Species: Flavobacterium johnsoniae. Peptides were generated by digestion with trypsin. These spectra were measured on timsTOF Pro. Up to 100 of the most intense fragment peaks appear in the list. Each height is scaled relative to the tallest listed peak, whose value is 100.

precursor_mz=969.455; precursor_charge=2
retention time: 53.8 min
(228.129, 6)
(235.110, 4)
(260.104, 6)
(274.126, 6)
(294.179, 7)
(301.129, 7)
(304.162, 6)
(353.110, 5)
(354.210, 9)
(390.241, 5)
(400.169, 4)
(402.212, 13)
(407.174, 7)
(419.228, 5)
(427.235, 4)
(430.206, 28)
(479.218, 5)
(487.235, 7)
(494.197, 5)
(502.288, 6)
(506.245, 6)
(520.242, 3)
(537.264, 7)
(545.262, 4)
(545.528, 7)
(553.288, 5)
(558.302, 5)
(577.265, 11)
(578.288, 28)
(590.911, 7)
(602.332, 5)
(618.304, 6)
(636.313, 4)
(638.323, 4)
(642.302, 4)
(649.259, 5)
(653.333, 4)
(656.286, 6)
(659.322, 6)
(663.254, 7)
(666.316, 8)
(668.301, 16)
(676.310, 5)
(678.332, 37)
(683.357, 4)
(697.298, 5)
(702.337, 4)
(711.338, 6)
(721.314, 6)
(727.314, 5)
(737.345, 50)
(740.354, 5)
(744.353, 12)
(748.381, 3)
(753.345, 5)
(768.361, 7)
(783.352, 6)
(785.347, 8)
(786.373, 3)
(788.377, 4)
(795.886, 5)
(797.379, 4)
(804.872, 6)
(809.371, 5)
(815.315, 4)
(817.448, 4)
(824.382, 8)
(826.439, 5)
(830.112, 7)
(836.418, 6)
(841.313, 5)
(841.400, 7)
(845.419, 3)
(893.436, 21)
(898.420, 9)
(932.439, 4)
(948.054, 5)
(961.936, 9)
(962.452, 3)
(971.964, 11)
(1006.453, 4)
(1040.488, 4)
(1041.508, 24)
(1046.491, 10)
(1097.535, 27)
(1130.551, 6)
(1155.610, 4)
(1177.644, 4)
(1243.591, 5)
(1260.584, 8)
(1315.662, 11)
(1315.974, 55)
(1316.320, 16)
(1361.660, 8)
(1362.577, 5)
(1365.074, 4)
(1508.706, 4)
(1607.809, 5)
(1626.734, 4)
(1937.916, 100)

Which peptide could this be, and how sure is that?
GMAAVFTYGFGVAEENFK
ID confidence: firm, 99%
Lower-ranked matches: -

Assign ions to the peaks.
| m/z | ion |
|---|---|
| 260.10 | b3+ |
| 294.18 | y2+ |
| 419.23 | internal AVFT |
| 430.21 | b5+ |
| 520.24 | y4-NH3+ |
| 537.26 | y4+ |
| 666.32 | y5+ |
| 678.33 | b7+ |
| 737.35 | y6+ |
| 795.89 | y14-NH3++ |
| 836.42 | y7+ |
| 841.40 | b8+ |
| 893.44 | y8+ |
| 898.42 | b9+ |
| 932.44 | y17-NH3++ |
| 1040.49 | y9+ |
| 1097.54 | y10+ |
| 1260.58 | y11+ |
| 1361.66 | y12+ |
| 1508.71 | y13+ |
| 1626.73 | b16-H2O+ |
| 1937.92 | precursor+ |

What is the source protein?
Orotate phosphoribosyltransferase (pyrE, A5FGN8), residues 151 to 168.